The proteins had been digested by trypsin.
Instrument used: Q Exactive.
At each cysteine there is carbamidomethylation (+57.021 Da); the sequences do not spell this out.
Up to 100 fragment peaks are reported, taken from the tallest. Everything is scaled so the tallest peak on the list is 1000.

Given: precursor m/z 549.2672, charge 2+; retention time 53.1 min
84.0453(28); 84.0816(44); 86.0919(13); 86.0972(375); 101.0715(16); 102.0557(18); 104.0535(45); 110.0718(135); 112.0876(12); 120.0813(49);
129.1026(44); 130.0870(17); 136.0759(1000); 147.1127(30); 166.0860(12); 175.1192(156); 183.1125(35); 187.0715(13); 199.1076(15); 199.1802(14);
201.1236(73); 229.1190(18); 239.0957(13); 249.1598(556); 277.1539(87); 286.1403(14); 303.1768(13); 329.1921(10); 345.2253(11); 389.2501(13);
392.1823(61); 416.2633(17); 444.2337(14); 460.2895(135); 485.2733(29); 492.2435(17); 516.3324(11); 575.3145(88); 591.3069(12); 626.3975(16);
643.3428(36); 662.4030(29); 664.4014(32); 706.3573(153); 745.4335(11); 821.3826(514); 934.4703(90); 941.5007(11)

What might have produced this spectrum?
YLDMDATIR, near certain

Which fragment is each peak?
175.12 y1, 389.25 y3, 460.29 y4, 575.31 y5, 706.36 y6, 821.38 y7, 934.47 y8, 277.15 b2, 392.18 b3, 249.16 a2, 187.07 internal-DA, 201.12 internal-LD-CO, 229.12 internal-LD, 86.10 immonium L/I, 104.05 immonium M, 112.09 immonium R-NH3, 136.08 immonium Y

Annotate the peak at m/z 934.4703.
The m/z 934.4703 peak is y8, meaning the last 8 residues (LDMDATIR), charge 1+.

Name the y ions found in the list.
y1, y3, y4, y5, y6, y7 and y8.